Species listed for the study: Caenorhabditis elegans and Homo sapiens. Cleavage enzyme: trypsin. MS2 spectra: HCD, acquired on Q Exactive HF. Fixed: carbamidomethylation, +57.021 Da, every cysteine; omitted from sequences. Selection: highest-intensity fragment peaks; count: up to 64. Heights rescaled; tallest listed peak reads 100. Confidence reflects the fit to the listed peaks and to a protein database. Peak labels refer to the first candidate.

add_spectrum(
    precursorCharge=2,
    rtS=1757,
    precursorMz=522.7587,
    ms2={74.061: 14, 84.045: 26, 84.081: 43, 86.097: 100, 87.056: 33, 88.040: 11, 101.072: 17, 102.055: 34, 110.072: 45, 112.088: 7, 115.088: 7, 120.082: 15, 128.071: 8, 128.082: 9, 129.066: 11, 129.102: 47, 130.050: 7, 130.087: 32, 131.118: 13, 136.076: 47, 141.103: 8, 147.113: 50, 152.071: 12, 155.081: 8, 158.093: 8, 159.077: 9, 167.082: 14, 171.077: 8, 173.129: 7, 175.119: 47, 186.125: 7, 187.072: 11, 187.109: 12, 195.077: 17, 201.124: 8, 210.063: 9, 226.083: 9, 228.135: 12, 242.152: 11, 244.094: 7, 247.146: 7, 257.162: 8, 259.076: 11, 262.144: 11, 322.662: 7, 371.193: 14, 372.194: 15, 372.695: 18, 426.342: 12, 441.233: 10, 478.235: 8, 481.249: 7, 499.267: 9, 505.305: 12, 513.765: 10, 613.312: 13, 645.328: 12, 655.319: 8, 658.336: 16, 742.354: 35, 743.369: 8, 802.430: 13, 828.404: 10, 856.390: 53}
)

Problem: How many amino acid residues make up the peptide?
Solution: Residue count: 10.

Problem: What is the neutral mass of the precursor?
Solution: It is 1043.503 Da, since (m/z − 1.00728) × 2 gives that value.

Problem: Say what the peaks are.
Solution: b4+ at 499.267, b6+ at 613.312, b7+ at 742.354, b8+ at 856.390, b9++ at 478.235, b4-H2O+ at 481.249, a1+ at 87.056, a8+ at 828.404, precursor-H2O++ at 513.765, GGE-H2O internal at 226.083, GGE internal at 244.094, Imm-E-H2O at 84.045, Imm-L/I at 86.097, Imm-D at 88.040, Imm-E at 102.055, Imm-R-NH3 at 112.088

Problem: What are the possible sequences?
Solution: NRIDGGENVA
Probability: 0.95

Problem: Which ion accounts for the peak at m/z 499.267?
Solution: The identity of the m/z 499.267 peak is b4+: the first 4 residues (NRID), charge 1+.